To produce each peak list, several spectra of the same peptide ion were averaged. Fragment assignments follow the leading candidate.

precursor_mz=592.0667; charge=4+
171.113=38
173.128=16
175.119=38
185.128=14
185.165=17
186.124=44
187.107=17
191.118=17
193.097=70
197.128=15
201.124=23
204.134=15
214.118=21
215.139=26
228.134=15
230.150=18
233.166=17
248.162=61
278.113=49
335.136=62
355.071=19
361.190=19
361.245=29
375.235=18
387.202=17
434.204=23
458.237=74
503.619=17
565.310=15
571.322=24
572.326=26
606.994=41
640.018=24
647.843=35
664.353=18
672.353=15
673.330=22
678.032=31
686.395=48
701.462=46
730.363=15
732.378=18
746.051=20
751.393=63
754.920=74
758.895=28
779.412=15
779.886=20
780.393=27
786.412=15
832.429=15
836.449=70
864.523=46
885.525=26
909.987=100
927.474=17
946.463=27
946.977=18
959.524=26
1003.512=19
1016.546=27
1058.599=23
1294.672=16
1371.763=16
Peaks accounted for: y2 +TK 248.162, y3 +L 361.245, y7 701.462, y8 +Y 864.523, y10 +GH 1058.599, y13 +GQK 1371.763, y13²⁺ 686.395, y14²⁺ +H 754.920, y14³⁺ 503.619, y15²⁺ +Y 836.449, y16²⁺ +F 909.987, y16³⁺ 606.994, y17²⁺ +V 959.524, y17³⁺ 640.018, y18²⁺ +N 1016.546, y18³⁺ 678.032, y19³⁺ +Y 732.378, b2 +LG 171.113, b17²⁺ 946.463, y2-H2O 230.150, internal-AL 185.128, internal-KG 186.124, internal-LT-H2O 197.128, internal-NV 214.118, internal-LT 215.139, internal-GVA 228.134, internal-YN 278.113, internal-GYN 335.136, internal-NVF 361.190, internal-GYNV 434.204, b17²⁺+i 946.977
Ranked matches: {"LGYNVFYHGQKGHYGVALLTK": 0.99}
Elemental formula: C112H165N29O28
Matched intensity: 57%
Cleavages seen: 13 of 20
Order not fixed by the main ion series: L1-G2, G9-K11, G12-H13, G15-A17, T20-K21

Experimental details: This one is from Escherichia coli. Ion dissociation was performed by HCD.